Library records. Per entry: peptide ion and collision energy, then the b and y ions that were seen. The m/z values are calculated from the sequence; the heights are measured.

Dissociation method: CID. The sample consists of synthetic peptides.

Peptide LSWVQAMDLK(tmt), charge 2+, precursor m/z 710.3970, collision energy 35
1044.518: 40.7 [b9]
1033.591: 20.4 [y7]
934.523: 88.9 [y6]
931.434: 25.9 [b8]
816.407: 22.2 [b7]
806.464: 92.6 [y5]
735.427: 87.1 [y4]
685.367: 53.7 [b6]
653.855: 11.1 [y9^2+]
614.330: 20.4 [b5]
610.339: 40.7 [y8^2+]
604.387: 85.2 [y3]
517.299: 11.1 [y7^2+]
489.360: 50.0 [y2]
486.271: 22.2 [b4]
467.765: 11.1 [y6^2+]
387.203: 16.7 [b3]
376.276: 100.0 [y1]

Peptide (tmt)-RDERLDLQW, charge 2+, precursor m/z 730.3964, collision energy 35
1255.696: 4.0 [b8]
1127.637: 51.0 [b7]
1014.553: 53.0 [b6]
674.351: 1.0 [y5]
628.351: 17.0 [b8^2+]
564.322: 100.0 [b7^2+]
507.780: 81.0 [b6^2+]
446.240: 13.0 [y3]
333.156: 16.0 [y2]

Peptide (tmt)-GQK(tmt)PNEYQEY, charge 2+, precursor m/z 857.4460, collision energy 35
1403.768: 1.0 [b8]
1299.642: 4.0 [y8]
1275.710: 8.0 [b7]
1112.646: 9.0 [b6]
983.604: 4.0 [b5]
942.384: 11.0 [y7]
772.508: 28.0 [b3]
766.909: 100.0 [b9^2+]
702.388: 72.0 [b8^2+]
638.359: 25.0 [b7^2+]
556.827: 43.0 [b6^2+]
492.306: 12.0 [b5^2+]
439.182: 1.0 [y3]
415.250: 4.0 [b2]
287.192: 1.0 [b1]

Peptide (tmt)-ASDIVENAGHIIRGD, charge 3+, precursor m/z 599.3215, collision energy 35
1180.607: 2.0 [y11]
1086.563: 24.5 [b9]
1081.538: 13.3 [y10]
1029.541: 15.3 [b8]
958.504: 15.3 [b7]
952.496: 24.5 [y9]
844.461: 51.0 [b6]
838.453: 26.5 [y8]
831.960: 2.0 [b14^2+]
803.449: 3.1 [b13^2+]
767.416: 92.9 [y7]
748.379: 2.0 [y14^2+]
725.399: 31.6 [b12^2+]
715.419: 85.7 [b5]
710.394: 52.1 [y6]
668.857: 35.7 [b11^2+]
647.349: 19.4 [y12^2+]
616.350: 92.9 [b4]
612.315: 70.4 [b10^2+]
590.807: 34.7 [y11^2+]
573.336: 100.0 [y5]
541.273: 50.0 [y10^2+]
503.266: 58.2 [b3]
476.752: 41.8 [y9^2+]
460.251: 74.5 [y4]
419.730: 24.5 [y8^2+]
388.239: 3.1 [b2]
384.212: 24.5 [y7^2+]
355.701: 33.7 [y6^2+]
347.167: 25.5 [y3]
301.207: 5.1 [b1]
287.171: 2.0 [y5^2+]
230.629: 15.3 [y4^2+]

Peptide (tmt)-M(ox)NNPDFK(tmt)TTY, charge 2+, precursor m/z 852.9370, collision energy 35
1328.668: 14.0 [y9]
1214.625: 8.0 [y8]
1100.583: 34.0 [y7]
1003.530: 3.0 [y6]
964.440: 5.0 [b6]
888.503: 100.0 [y5]
817.371: 53.0 [b5]
762.400: 37.0 [b9^2+]
741.434: 9.0 [y4]
711.876: 19.0 [b8^2+]
702.344: 6.0 [b4]
661.352: 10.0 [b7^2+]
605.291: 14.0 [b3]
550.795: 1.0 [y7^2+]
491.249: 3.0 [b2]
377.206: 4.0 [b1]
283.129: 1.0 [y2]

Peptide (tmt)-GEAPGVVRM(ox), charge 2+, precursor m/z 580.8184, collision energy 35
995.584: 3.0 [b8]
874.445: 3.0 [y8]
839.482: 25.0 [b7]
745.403: 27.0 [y7]
740.414: 35.0 [b6]
674.365: 16.0 [y6]
641.346: 6.0 [b5]
520.291: 1.0 [y4]
498.295: 100.0 [b8^2+]
487.271: 26.0 [b3]
421.223: 3.0 [y3]
416.234: 41.0 [b2]
322.154: 2.0 [y2]
287.192: 3.0 [b1]

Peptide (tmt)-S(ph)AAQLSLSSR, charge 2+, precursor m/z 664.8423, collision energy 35
1154.566: 6.0 [b9]
1067.534: 3.0 [b8]
980.502: 7.0 [b7]
932.516: 100.0 [y9]
867.417: 4.0 [b6]
861.479: 45.0 [y8]
790.442: 70.0 [y7]
780.385: 36.0 [b5]
667.301: 6.0 [b4]
549.299: 54.0 [y5]
539.243: 60.0 [b3]
468.206: 8.0 [b2]
462.267: 23.0 [y4]
431.243: 1.0 [y8^2+]
397.169: 39.0 [b1]
395.725: 1.0 [y7^2+]
349.183: 22.0 [y3]
331.695: 11.0 [y6^2+]
262.151: 6.0 [y2]